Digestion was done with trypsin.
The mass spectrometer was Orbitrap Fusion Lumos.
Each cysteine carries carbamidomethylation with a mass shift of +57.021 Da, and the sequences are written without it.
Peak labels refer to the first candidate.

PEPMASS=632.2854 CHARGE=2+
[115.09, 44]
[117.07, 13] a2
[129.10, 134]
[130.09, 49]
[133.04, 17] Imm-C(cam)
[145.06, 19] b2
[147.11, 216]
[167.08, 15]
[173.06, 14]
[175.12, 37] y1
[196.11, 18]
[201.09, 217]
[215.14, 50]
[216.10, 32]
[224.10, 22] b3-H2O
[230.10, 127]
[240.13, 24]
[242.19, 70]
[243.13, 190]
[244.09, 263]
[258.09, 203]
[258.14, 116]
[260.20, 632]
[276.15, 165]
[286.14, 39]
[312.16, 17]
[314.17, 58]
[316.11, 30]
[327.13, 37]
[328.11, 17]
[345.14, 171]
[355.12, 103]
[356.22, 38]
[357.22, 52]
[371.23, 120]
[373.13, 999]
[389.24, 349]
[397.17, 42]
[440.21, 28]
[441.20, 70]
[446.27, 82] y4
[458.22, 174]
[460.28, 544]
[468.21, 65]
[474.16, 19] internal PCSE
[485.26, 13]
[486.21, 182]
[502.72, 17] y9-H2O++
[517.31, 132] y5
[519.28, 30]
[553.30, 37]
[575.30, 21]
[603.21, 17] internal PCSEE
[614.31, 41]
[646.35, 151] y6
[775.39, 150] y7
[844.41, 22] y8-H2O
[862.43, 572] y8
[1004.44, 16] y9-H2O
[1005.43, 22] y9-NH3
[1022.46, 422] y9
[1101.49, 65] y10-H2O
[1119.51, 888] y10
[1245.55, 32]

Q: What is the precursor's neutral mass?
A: 1262.556 Da, which is the difference m/z − 1.00728 multiplied by 2.

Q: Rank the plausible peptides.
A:
1. GSPCSEEAGTLR	0.99

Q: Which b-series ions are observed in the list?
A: b2.

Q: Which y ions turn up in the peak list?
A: y1, y4, y5, y6, y7, y8, y9 and y10.

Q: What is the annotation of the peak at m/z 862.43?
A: The peak at m/z 862.43 comes from y8, that is, the last 8 residues (SEEAGTLR), charge 1+.

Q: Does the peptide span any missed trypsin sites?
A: No missed cleavages.